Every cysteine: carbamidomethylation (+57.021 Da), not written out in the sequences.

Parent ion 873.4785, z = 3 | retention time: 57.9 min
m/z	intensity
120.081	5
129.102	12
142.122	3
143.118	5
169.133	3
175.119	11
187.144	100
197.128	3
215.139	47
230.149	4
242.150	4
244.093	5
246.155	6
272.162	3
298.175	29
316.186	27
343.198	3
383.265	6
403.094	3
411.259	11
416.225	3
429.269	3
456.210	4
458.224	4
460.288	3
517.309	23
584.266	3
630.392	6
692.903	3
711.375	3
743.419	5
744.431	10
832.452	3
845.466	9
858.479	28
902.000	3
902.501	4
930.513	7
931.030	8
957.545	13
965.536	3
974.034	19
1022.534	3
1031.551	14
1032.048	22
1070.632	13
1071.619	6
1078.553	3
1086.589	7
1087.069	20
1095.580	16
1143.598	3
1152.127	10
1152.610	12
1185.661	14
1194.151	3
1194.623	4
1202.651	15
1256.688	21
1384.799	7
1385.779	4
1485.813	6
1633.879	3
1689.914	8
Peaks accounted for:
y1 +R	175.119
y2 +A	246.155
y4 +TI	460.288
y5 +G	517.309
y6 +L	630.392
y7 +N	744.431
y8 +N	858.479
y9 +V	957.545
y10 +L	1070.632
y11 +D	1185.661
y12 +A	1256.688
y13 +K	1384.799
y13(2+)	692.903
y14 +T	1485.813
y14(2+)	743.419
y16 +GF	1689.914
y16(2+)	845.466
y17(2+) +I	902.000
y18(2+) +G	930.513
y19(2+) +S	974.034
y20(2+) +D	1031.551
y21(2+) +Q	1095.580
y22(2+) +I	1152.127
y23(2+) +T	1202.651
b2 +TL	215.139
b3 +T	316.186
b4 +I	429.269
y19-17(2+)	965.536
y20-18(2+)	1022.534
y21-18(2+)	1086.589
y21-17(2+)	1087.069
y22-17(2+)	1143.598
b2-18	197.128
b3-18	298.175
b4-18	411.259
a2	187.144
TK internal	230.149
IQ internal	242.150
QD internal	244.093
LGT internal	272.162
TIQ internal	343.198
TIQD internal	458.224
immonium F	120.081
y17(2+) iso1	902.501
y20(2+) iso1	1032.048
Call: TLTIQDSGIGFTKADLVNNLGTIAR [0.99]
PTMs: none
Elemental formula: C114H192N32O38
Matched intensity: 87%
Bond coverage: 21 of 24
Measured neutral mass: 2617.414 Da

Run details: Protease used: trypsin. These are HCD spectra acquired on Q Exactive.